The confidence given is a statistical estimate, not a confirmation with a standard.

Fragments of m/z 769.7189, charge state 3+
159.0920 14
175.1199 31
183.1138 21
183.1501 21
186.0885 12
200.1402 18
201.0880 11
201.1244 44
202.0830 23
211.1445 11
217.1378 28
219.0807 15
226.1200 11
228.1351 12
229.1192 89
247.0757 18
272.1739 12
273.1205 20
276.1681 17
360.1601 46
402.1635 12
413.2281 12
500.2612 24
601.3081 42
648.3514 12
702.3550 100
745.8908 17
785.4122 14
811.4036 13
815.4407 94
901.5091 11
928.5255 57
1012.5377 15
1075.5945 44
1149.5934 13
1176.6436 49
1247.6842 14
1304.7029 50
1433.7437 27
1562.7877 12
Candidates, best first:
- IDMLSNAEEGATFLLTTSHTR [near certain]
Mass error: +5.9 ppm
Intensity explained: 78%
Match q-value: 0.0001
Species: Kuenenia stuttgartiensis
Observed mass: 2306.135 Da
Assigned peaks:
159.0920 14 unassigned
175.1199 31 y1
183.1138 21 unassigned
183.1501 21 unassigned
186.0885 12 internal-NA
200.1402 18 unassigned
201.0880 11 internal-AE
201.1244 44 a2
202.0830 23 internal-SN
211.1445 11 unassigned
217.1378 28 unassigned
219.0807 15 internal-DM-CO
226.1200 11 unassigned
228.1351 12 unassigned
229.1192 89 b2
247.0757 18 internal-DM
272.1739 12 unassigned
273.1205 20 internal-SNA
276.1681 17 y2
360.1601 46 b3
402.1635 12 internal-SNAE
413.2281 12 y3
500.2612 24 y4
601.3081 42 y5
648.3514 12 unassigned
702.3550 100 y6
745.8908 17 unassigned
785.4122 14 unassigned
811.4036 13 unassigned
815.4407 94 y7
901.5091 11 unassigned
928.5255 57 y8
1012.5377 15 unassigned
1075.5945 44 y9
1149.5934 13 unassigned
1176.6436 49 y10
1247.6842 14 y11
1304.7029 50 y12
1433.7437 27 y13
1562.7877 12 y14

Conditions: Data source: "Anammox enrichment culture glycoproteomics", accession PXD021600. The study's record names Candidatus Kuenenia stuttgartensis and Candidatus Brocadia sapporoensis. Conditions of this sample: material: enrichment culture biomass. Protease used: trypsin. These are HCD spectra acquired on Q Exactive.